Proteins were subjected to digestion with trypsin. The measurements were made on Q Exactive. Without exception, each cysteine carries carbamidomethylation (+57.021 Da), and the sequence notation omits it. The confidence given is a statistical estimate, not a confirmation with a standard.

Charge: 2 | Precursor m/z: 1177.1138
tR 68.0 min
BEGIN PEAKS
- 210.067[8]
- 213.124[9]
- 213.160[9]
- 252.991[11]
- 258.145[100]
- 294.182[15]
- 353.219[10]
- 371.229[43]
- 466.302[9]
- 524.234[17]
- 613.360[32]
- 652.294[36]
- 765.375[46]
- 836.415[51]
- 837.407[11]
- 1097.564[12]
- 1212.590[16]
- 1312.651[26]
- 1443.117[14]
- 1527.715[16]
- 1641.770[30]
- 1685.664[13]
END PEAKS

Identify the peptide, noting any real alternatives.
SAVLLEVNSQTDFLALQDDFK
Est. probability: 0.99
Could also be: nothing close

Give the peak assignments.
213.160 = internal-VL; 258.145 = b3; 294.182 = y2; 353.219 = b4-H2O; 371.229 = b4; 466.302 = b5-H2O; 524.234 = y4; 613.360 = b6; 652.294 = y5; 765.375 = y6; 836.415 = y7; 1312.651 = y11; 1527.715 = y13; 1641.770 = y14